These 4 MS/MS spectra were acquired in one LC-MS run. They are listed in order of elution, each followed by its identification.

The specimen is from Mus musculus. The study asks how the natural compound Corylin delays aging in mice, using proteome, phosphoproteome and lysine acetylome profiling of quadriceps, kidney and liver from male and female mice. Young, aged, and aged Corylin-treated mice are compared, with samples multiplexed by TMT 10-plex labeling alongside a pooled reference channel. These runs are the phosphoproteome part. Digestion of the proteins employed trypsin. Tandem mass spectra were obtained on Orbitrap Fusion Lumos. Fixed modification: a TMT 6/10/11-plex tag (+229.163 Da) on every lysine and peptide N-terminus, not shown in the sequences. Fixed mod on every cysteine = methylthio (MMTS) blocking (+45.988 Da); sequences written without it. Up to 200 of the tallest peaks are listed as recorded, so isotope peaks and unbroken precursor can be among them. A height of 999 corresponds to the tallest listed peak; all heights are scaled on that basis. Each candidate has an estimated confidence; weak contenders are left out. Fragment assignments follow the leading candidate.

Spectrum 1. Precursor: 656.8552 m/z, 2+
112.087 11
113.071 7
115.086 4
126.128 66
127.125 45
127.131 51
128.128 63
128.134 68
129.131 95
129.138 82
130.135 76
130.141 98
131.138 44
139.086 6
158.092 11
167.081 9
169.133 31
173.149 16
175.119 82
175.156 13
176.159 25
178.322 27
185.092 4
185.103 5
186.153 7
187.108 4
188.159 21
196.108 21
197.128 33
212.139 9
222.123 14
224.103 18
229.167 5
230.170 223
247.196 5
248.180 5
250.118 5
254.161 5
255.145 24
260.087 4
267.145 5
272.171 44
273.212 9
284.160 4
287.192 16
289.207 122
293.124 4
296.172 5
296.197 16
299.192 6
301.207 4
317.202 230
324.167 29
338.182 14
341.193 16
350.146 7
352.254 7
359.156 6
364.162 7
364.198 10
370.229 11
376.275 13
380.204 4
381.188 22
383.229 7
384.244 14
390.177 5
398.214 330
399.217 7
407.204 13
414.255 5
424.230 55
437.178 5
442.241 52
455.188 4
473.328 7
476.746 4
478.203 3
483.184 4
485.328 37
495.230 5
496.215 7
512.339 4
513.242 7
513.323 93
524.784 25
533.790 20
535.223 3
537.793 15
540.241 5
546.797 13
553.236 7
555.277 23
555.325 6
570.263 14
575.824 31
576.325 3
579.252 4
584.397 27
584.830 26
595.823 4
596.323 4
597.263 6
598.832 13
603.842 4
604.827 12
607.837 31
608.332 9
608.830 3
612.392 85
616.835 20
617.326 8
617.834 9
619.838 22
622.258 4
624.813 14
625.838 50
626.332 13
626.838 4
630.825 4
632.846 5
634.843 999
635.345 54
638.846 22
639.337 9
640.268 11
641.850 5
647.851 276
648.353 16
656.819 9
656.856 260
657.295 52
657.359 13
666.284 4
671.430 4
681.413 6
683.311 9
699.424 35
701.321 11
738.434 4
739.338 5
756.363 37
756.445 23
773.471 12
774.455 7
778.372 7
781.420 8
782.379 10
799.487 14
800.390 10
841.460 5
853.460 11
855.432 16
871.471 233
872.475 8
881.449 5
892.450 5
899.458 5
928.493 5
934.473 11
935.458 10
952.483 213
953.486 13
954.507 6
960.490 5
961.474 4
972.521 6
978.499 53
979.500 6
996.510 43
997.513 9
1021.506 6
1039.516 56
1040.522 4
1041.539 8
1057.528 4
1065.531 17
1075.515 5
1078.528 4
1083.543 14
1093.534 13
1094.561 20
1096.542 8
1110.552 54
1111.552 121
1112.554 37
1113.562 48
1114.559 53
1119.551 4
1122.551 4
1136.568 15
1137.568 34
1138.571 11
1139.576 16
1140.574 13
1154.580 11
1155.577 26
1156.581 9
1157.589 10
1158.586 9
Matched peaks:
* 112.087 = R-NH3 immonium
* 126.128 = reporter
* 127.125 = reporter
* 127.131 = reporter
* 128.128 = reporter
* 128.134 = reporter
* 129.131 = reporter
* 129.138 = reporter
* 130.135 = reporter
* 130.141 = reporter
* 131.138 = reporter
* 158.092 = y1-NH3
* 175.119 = y1
* 230.170 = intact tag
* 254.161 = y2-H2O
* 255.145 = y2-NH3
* 260.087 = internal-SGD
* 272.171 = y2
* 289.207 = a1
* 296.197 = internal-PVV
* 317.202 = b1
* 324.167 = y3-NH3
* 341.193 = y3
* 359.156 = internal-VSGD
* 383.229 = internal-PVVS
* 414.255 = b2
* 424.230 = y4-H2O
* 442.241 = y4
* 485.328 = a3
* 513.323 = b3
* 540.241 = y5-NH3
* 555.277 = internal-PVVSGD
* 584.397 = a4
* 597.263 = y6-NH3
* 612.392 = b4
* 647.851 = p-H2O++
* 648.353 = p-H2O++ iso1
* 656.856 = p++
* 657.359 = p++ iso1
* 671.430 = a5
* 681.413 = b5-H2O
* 683.311 = y7-H2O
* 699.424 = b5
* 701.321 = y7
* 738.434 = b6-H2O
* 756.445 = b6
* 782.379 = y8-H2O
* 800.390 = y8
* 853.460 = b7-H2O
* 871.471 = b7
* 872.475 = b7 iso1
* 881.449 = y9-H2O
* 899.458 = y9
* 954.507 = b8-H2O
* 972.521 = b8
* 978.499 = y10-H2O
* 979.500 = y10-H2O iso1
* 996.510 = y10
* 997.513 = y10 iso1
* 1041.539 = b9
Top hit: SPVVSGDTS[Dehydrated]PR (confidence 90%)

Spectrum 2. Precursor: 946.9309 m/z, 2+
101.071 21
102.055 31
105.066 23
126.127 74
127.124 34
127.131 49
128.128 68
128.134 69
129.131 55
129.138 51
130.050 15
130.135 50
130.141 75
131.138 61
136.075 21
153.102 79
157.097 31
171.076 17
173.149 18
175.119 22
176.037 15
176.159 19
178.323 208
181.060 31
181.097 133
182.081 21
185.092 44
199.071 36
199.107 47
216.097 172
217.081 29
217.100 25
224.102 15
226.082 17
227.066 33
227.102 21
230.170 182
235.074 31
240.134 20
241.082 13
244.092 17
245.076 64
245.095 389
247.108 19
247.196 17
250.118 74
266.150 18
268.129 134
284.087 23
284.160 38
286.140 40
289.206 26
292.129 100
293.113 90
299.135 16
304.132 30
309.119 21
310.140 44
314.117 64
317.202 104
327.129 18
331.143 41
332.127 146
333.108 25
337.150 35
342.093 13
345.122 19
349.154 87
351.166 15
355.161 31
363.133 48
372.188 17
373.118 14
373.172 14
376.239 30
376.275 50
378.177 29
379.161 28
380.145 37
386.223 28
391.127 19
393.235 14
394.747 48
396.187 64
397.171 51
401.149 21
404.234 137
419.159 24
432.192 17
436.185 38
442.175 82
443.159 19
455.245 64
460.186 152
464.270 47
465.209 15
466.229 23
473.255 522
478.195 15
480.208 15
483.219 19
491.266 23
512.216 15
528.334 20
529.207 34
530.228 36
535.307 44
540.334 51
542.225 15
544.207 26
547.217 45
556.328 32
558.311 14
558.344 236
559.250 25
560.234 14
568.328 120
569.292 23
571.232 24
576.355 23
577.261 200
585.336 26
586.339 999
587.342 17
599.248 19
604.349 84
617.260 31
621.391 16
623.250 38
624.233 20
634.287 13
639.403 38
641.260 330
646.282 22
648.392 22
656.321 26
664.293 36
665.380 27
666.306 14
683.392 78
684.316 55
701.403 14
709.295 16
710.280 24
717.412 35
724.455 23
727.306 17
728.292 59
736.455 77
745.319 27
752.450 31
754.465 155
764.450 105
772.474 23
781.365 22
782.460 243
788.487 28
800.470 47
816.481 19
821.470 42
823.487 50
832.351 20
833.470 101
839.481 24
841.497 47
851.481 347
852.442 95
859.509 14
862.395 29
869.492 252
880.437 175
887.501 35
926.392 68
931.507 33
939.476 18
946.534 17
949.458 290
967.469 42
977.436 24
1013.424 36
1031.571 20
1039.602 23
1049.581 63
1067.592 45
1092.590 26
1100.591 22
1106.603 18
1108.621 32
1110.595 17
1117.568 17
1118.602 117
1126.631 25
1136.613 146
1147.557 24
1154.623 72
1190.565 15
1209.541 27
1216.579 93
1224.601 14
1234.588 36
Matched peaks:
* 101.071 = Q immonium
* 126.127 = reporter
* 127.124 = reporter
* 127.131 = reporter
* 128.128 = reporter
* 128.134 = reporter
* 129.131 = reporter
* 129.138 = reporter
* 130.135 = reporter
* 130.141 = reporter
* 131.138 = reporter
* 136.075 = Y immonium
* 157.097 = internal-SP-CO
* 181.097 = internal-PT-H2O
* 182.081 = y1
* 185.092 = internal-SP
* 199.107 = internal-PT
* 216.097 = internal-SQ
* 217.100 = internal-PM[Oxidation]-CO
* 230.170 = intact tag
* 235.074 = internal-M[Oxidation]S
* 245.095 = internal-PM[Oxidation]
* 266.150 = internal-PVS-H2O
* 268.129 = internal-SPT-H2O
* 284.160 = internal-PVS
* 286.140 = internal-SPT
* 289.206 = a1
* 292.129 = y2-H2O
* 293.113 = y2-NH3
* 310.140 = y2
* 314.117 = internal-SPM[Oxidation]-H2O
* 317.202 = b1
* 332.127 = internal-SPM[Oxidation]
* 345.122 = internal-M[Oxidation]SQ-H2O
* 363.133 = internal-M[Oxidation]SQ
* 373.172 = internal-SPTS
* 376.239 = a2
* 379.161 = y3-H2O
* 380.145 = y3-NH3
* 386.223 = b2-H2O
* 397.171 = y3
* 404.234 = b2
* 419.159 = internal-SPM[Oxidation]S
* 460.186 = internal-PM[Oxidation]SQ
* 473.255 = b3-H3PO4
* 480.208 = y4-CH4SO
* 530.228 = internal-PTSPM[Oxidation]
* 544.207 = y4
* 569.292 = internal-PVSPTS
* 571.232 = b3
* 577.261 = y5-CH4SO
* 586.339 = b4-H3PO4
* 587.342 = b4-H3PO4 iso1
* 617.260 = internal-PTSPM[Oxidation]S
* 623.250 = y5-H2O
* 624.233 = y5-NH3
* 641.260 = y5
* 656.321 = a4
* 664.293 = y6-CH4SO
* 666.306 = b4-H2O
* 683.392 = b5-H3PO4
* 684.316 = b4
* 710.280 = y6-H2O
* 728.292 = y6
* 781.365 = b5
* 782.460 = b6-H3PO4
* 852.442 = a6
* 862.395 = y8-CH4SO
* 869.492 = b7-H3PO4
* 880.437 = b6
* 926.392 = y8
* 939.476 = a7
* 949.458 = b7-H2O
* 967.469 = b7
* 1013.424 = y9
* 1067.592 = b9-H3PO4
* 1147.557 = b9-H2O
* 1154.623 = b10-H3PO4
* 1209.541 = y11
* 1234.588 = b10-H2O
Top hit: SSS[Phospho]LPVSPTSPM[Oxidation]SQY (confidence 90%)

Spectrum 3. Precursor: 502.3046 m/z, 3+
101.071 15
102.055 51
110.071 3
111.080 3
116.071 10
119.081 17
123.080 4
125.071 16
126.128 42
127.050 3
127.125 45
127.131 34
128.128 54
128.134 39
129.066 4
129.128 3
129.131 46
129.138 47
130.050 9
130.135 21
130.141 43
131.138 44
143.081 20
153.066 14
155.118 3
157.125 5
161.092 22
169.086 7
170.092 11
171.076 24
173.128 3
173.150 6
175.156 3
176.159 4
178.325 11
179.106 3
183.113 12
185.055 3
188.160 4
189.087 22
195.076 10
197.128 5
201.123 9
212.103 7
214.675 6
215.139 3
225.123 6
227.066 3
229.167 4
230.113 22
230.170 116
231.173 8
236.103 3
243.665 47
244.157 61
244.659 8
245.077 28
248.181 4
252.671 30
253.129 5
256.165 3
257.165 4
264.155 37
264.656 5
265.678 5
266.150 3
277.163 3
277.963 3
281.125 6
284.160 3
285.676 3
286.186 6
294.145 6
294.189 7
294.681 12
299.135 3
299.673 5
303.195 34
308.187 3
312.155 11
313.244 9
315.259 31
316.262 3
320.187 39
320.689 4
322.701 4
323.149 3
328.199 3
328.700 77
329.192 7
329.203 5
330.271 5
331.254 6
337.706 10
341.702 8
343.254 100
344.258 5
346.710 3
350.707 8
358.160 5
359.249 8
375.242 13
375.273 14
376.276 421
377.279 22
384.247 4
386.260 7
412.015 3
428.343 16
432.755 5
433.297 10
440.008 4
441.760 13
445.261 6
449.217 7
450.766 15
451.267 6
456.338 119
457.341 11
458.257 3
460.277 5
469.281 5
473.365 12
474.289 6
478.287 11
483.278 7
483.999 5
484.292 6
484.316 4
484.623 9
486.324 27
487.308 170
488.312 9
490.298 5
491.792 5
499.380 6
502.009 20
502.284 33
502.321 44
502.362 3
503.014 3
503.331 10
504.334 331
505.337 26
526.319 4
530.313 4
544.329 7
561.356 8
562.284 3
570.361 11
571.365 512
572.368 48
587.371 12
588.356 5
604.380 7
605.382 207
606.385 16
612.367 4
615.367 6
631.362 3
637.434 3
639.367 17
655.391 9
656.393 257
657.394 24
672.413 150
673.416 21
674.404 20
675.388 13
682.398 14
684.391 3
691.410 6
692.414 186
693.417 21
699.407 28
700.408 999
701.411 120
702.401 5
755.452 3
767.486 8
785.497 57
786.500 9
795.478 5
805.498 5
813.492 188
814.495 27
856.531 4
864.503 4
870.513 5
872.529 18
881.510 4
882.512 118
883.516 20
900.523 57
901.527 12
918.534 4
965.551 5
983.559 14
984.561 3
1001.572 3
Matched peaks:
* 101.071 = Q immonium
* 102.055 = E immonium
* 126.128 = reporter
* 127.125 = reporter
* 127.131 = reporter
* 128.128 = reporter
* 128.134 = reporter
* 129.128 = reporter
* 129.131 = reporter
* 129.138 = reporter
* 130.135 = reporter
* 130.141 = reporter
* 131.138 = reporter
* 161.092 = internal-ST-CO
* 171.076 = internal-ST-H2O
* 173.128 = internal-LS-CO
* 183.113 = internal-LS-H2O
* 189.087 = internal-ST
* 201.123 = internal-LS
* 212.103 = internal-TQ-H2O
* 227.066 = internal-N[Deamidated]E-H2O
* 230.113 = internal-TQ
* 230.170 = intact tag
* 231.173 = intact tag iso1
* 244.157 = y2-NH3++
* 244.659 = y2-NH3++ iso1
* 245.077 = internal-N[Deamidated]E
* 252.671 = y2++
* 294.189 = y3-H2O++
* 294.681 = y3-NH3++
* 303.195 = y3++
* 315.259 = a1
* 316.262 = a1 iso1
* 337.706 = y4-H2O++
* 343.254 = b1
* 344.258 = b1 iso1
* 346.710 = y4++
* 358.160 = internal-IN[Deamidated]E
* 359.249 = y1-NH3
* 376.276 = y1
* 377.279 = y1 iso1
* 428.343 = a2
* 456.338 = b2
* 457.341 = b2 iso1
* 486.324 = y2-H2O
* 487.308 = y2-NH3
* 488.312 = y2-NH3 iso1
* 504.334 = y2
* 505.337 = y2 iso1
* 571.365 = b3
* 572.368 = b3 iso1
* 587.371 = y3-H2O
* 588.356 = y3-NH3
* 605.382 = y3
* 606.385 = y3 iso1
* 672.413 = a4
* 673.416 = a4 iso1
* 674.404 = y4-H2O
* 675.388 = y4-NH3
* 682.398 = b4-H2O
* 692.414 = y4
* 693.417 = y4 iso1
* 700.408 = b4
* 701.411 = b4 iso1
* 785.497 = a5
* 786.500 = a5 iso1
* 795.478 = b5-H2O
* 805.498 = y5
* 813.492 = b5
* 814.495 = b5 iso1
* 872.529 = a6
* 882.512 = b6-H2O
* 883.516 = b6-H2O iso1
* 900.523 = b6
* 901.527 = b6 iso1
* 983.559 = b7-H2O
* 984.561 = b7-H2O iso1
* 1001.572 = b7
Top hit: LIN[Deamidated]ELSTQK (confidence 99%)

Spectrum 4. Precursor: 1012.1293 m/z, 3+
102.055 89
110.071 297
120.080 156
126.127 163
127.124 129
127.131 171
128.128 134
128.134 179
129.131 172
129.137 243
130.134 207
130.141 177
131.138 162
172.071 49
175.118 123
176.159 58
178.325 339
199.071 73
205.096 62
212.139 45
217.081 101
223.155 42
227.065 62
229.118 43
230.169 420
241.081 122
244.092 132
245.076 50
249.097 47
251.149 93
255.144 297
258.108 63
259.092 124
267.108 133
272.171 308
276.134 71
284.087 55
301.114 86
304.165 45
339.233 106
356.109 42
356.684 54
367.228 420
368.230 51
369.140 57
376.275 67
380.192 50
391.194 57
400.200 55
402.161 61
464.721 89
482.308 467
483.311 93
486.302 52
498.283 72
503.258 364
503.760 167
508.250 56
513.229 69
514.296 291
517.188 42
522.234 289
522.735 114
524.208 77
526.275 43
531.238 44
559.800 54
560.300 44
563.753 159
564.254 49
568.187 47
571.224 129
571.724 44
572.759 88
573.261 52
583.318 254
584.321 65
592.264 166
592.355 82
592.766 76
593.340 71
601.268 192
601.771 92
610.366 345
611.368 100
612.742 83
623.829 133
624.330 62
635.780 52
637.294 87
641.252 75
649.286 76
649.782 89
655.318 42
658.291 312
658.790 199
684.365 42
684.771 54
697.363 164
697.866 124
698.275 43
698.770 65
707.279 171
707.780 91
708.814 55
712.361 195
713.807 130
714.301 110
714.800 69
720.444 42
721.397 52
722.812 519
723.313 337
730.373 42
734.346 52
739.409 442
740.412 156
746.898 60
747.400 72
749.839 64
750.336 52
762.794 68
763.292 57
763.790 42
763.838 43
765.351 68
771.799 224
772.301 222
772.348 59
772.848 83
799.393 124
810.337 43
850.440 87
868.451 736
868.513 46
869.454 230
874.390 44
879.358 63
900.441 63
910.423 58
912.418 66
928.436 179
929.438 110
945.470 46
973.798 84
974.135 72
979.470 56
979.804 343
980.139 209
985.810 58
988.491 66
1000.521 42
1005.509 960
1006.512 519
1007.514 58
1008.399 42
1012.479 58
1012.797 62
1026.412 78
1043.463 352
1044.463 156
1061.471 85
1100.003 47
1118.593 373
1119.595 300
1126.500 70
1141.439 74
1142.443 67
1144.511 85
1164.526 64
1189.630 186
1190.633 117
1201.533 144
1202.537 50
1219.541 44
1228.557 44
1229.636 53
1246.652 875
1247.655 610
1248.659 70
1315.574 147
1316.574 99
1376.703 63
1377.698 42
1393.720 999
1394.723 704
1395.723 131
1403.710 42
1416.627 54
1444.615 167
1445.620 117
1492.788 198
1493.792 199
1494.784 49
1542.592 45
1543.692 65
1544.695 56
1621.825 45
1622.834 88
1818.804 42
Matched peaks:
* 102.055 = E immonium
* 110.071 = H immonium
* 120.080 = F immonium
* 126.127 = reporter
* 127.124 = reporter
* 127.131 = reporter
* 128.128 = reporter
* 128.134 = reporter
* 129.131 = reporter
* 129.137 = reporter
* 130.134 = reporter
* 130.141 = reporter
* 131.138 = reporter
* 172.071 = internal-GN
* 175.118 = y1
* 199.071 = internal-SQ[Deamidated]-H2O
* 205.096 = internal-FG
* 217.081 = internal-SQ[Deamidated]
* 223.155 = internal-LH-CO
* 227.065 = internal-ED-H2O
* 229.118 = internal-EV
* 230.169 = intact tag
* 241.081 = internal-EE-H2O
* 244.092 = internal-NE
* 245.076 = internal-ED
* 249.097 = internal-HE-H2O
* 251.149 = internal-LH
* 255.144 = y2-NH3
* 258.108 = internal-EQ
* 259.092 = internal-EE
* 267.108 = internal-HE
* 272.171 = y2
* 276.134 = internal-FGA
* 301.114 = internal-GNE
* 304.165 = internal-VFG
* 339.233 = a1
* 356.684 = b4-H2O++
* 367.228 = b1
* 368.230 = b1 iso1
* 380.192 = internal-LHE
* 400.200 = b5-H2O++
* 464.721 = b6-H2O++
* 482.308 = y4
* 483.311 = y4 iso1
* 486.302 = a2
* 503.258 = y8++
* 503.760 = y8++ iso1
* 514.296 = b2
* 522.234 = b7-H2O++
* 522.735 = b7-H2O++ iso1
* 524.208 = internal-HEEQ
* 531.238 = b7++
* 559.800 = y9++
* 560.300 = y9++ iso1
* 572.759 = b8-H3PO4++
* 573.261 = b8-H3PO4++ iso1
* 583.318 = b3-H2O
* 584.321 = b3-H2O iso1
* 593.340 = y5-NH3
* 601.268 = b9-H3PO4++
* 601.771 = b9-H3PO4++ iso1
* 610.366 = y5
* 611.368 = y5 iso1
* 612.742 = b8-H2O++
* 623.829 = y11++
* 624.330 = y11++ iso1
* 641.252 = b9-H2O++
* 658.291 = b10-H3PO4++
* 658.790 = b10-H3PO4++ iso1
* 697.363 = y12++
* 697.866 = y12++ iso1
* 698.275 = b10-H2O++
* 698.770 = b10-NH3++
* 707.279 = b10++
* 707.780 = b10++ iso1
* 712.361 = b4-H2O
* 721.397 = y6-H2O
* 722.812 = b11-H3PO4++
* 723.313 = b11-H3PO4++ iso1
* 730.373 = b4
* 739.409 = y6
* 740.412 = y6 iso1
* 746.898 = y13++
* 747.400 = y13++ iso1
* 762.794 = b11-H2O++
* 763.292 = b11-H2O++ iso1
* 763.790 = b11-H2O++ iso2
* 771.799 = b11++
* 772.301 = b11++ iso1
* 772.348 = b12-H3PO4++
* 772.848 = b12-H3PO4++ iso1
* 799.393 = b5-H2O
* 850.440 = y7-H2O
* 868.451 = y7
* 869.454 = y7 iso1
* 874.390 = b14-H3PO4++
* 928.436 = b6-H2O
* 929.438 = b6-H2O iso1
* 979.470 = p-H3PO4+++
* 988.491 = y8-NH3
* 1005.509 = y8
* 1006.512 = y8 iso1
* 1007.514 = y8 iso2
* 1043.463 = b7-H2O
* 1044.463 = b7-H2O iso1
* 1061.471 = b7
* 1118.593 = y9
* 1119.595 = y9 iso1
* 1144.511 = b8-H3PO4
* 1189.630 = y10
* 1190.633 = y10 iso1
* 1201.533 = b9-H3PO4
* 1202.537 = b9-H3PO4 iso1
* 1229.636 = y11-NH3
* 1246.652 = y11
* 1247.655 = y11 iso1
* 1248.659 = y11 iso2
* 1315.574 = b10-H3PO4
* 1316.574 = b10-H3PO4 iso1
* 1376.703 = y12-NH3
* 1377.698 = y12-NH3 iso1
* 1393.720 = y12
* 1394.723 = y12 iso1
* 1395.723 = y12 iso2
* 1444.615 = b11-H3PO4
* 1445.620 = b11-H3PO4 iso1
* 1492.788 = y13
* 1493.792 = y13 iso1
* 1494.784 = y13 iso2
* 1542.592 = b11
* 1543.692 = b12-H3PO4
* 1544.695 = b12-H3PO4 iso1
* 1621.825 = y14
* 1818.804 = b15-H3PO4
Top hit: HFSQ[Deamidated]SEDT[Phospho]GNEVFGALHEEQPLPR (confidence 90%)